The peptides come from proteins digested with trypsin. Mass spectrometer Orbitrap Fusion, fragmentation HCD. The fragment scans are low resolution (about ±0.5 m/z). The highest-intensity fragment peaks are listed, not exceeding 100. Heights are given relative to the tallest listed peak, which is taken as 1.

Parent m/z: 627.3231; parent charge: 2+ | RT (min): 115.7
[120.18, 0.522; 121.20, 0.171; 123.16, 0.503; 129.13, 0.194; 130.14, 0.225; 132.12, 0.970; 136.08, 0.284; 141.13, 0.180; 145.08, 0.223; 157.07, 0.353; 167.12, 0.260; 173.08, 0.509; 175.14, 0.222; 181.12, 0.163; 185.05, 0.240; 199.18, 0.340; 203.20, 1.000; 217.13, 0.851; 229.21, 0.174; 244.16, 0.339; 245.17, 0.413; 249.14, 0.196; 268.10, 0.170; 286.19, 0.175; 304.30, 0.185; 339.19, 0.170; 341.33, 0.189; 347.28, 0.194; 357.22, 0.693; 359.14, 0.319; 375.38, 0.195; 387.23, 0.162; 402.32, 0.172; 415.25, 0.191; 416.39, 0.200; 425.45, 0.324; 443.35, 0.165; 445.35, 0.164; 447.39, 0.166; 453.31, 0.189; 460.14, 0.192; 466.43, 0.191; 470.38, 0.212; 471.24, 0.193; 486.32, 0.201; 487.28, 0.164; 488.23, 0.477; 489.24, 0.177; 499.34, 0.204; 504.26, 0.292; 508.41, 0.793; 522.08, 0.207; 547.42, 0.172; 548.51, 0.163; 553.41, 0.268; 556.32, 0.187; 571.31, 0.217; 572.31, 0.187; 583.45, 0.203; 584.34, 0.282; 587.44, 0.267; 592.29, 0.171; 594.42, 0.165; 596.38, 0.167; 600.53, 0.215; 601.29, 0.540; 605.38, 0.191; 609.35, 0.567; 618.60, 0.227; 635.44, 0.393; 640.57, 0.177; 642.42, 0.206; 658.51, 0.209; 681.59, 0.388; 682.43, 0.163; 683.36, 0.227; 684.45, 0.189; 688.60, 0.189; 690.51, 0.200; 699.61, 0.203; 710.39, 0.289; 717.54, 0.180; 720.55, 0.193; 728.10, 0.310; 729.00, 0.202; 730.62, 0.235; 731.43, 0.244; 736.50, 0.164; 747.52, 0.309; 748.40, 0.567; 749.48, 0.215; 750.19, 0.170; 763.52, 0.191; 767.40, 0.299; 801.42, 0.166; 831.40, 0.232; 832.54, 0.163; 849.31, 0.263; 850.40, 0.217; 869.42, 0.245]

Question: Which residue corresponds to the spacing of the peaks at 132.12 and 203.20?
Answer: The interval measures 71.08 and matches alanine (A), residue mass 71.04.

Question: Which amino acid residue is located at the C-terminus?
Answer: Leucine or isoleucine, written L/I.

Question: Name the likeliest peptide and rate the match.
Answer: MLNELFTTTAI [99%]

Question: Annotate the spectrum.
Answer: 132.12 is y1 | 203.20 is y2 | 304.30 is y3 | 245.17 is b2 | 359.14 is b3 | 488.23 is b4 | 601.29 is b5 | 748.40 is b6 | 286.19 is y3-H2O | 387.23 is y4-H2O | 831.40 is b7-H2O | 217.13 is a2 | 618.60 is precursor-H2O(2+) | 120.18 is immonium F | 489.24 is b4+i | 749.48 is b6+i

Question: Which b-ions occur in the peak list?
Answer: b2, b3, b4, b5 and b6.

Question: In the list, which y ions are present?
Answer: y1, y2 and y3.